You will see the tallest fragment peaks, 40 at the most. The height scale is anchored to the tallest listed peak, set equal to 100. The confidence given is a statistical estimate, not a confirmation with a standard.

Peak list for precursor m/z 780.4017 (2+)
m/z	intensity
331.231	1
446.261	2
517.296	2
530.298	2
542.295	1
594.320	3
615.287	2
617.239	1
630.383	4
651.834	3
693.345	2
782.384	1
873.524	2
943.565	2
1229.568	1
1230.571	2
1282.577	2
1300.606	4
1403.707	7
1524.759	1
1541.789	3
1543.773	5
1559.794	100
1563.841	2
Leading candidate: GVTDEDANKLADALK (prob. 0.99)
Modifications: none
Explained intensity: 88%
Bonds covered: 9 of 14
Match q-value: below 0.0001
Protein match: Succinate--CoA ligase [ADP-forming] subunit beta (sucC, Q57AX2)
Residues: 164-178
Precursor neutral mass: 1558.789 Da
Residues the ladder does not order: G1-V2, E5-D6, A7-K9, L14-K15
Peak annotations: 331.231 -> y3, 446.261 -> y4, 517.296 -> y5, 594.320 -> y11²⁺, 615.287 -> b12²⁺, 617.239 -> b6, 630.383 -> y6, 651.834 -> y12²⁺, 693.345 -> y13-H2O²⁺, 943.565 -> y9, 1229.568 -> b12, 1282.577 -> b13-H2O, 1300.606 -> b13, 1403.707 -> y13, 1559.794 -> prec

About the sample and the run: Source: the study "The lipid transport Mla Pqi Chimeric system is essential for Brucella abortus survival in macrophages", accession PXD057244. The analysed material came from Brucella abortus. Recorded for this sample: material: cell lysate; extract: Strep-tag affinity pull-down of MpcA (MagStrep XT beads). The proteins underwent trypsin digestion. MS used: timsTOF Pro.